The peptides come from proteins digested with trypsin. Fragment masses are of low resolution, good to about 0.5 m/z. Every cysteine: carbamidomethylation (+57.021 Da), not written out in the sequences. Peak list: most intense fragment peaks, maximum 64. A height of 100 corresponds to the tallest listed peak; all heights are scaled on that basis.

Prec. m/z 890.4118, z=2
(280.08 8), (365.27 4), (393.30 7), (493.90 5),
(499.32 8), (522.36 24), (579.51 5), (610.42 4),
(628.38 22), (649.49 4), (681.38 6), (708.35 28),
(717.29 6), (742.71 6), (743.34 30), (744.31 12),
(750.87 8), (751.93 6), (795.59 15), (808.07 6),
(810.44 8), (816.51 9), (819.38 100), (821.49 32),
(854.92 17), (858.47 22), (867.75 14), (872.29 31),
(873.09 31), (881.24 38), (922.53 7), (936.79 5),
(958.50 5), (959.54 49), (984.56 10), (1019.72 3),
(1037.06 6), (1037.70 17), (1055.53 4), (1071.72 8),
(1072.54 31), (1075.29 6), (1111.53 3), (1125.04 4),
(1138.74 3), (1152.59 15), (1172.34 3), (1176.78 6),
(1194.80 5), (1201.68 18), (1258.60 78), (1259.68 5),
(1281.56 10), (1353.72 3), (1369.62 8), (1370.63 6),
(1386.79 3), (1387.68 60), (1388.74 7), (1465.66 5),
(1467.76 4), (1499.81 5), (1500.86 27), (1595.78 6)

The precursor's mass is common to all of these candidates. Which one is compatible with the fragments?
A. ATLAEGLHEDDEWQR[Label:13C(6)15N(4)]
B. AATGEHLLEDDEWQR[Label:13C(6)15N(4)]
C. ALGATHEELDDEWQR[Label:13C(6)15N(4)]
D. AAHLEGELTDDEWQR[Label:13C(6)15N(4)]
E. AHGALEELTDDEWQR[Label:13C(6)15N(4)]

AAHLEGELTDDEWQR[Label:13C(6)15N(4)] (D). b and y ions matched in the spectrum: 12 for A, 13 for B, 11 for C, 25 for D and 17 for E.

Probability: 0.99
Assigned peaks: 499.32 is y3, 628.38 is y4, 743.34 is y5, 858.47 is y6, 959.54 is y7, 1072.54 is y8, 1201.68 is y9, 1258.60 is y10, 1387.68 is y11, 1500.86 is y12, 750.87 is y12(2+), 819.38 is y13(2+), 854.92 is y14(2+), 280.08 is b3, 393.30 is b4, 522.36 is b5, 579.51 is b6, 708.35 is b7, 821.49 is b8, 922.53 is b9, 1037.70 is b10, 1152.59 is b11, 1281.56 is b12, 1467.76 is b13, 1595.78 is b14, 610.42 is y4-H2O, 1055.53 is y8-NH3, 1369.62 is y11-H2O, 810.44 is y13-H2O(2+), 365.27 is a4, 881.24 is prec-H2O(2+), 744.31 is y5 isotope, 1259.68 is y10 isotope, 1388.74 is y11 isotope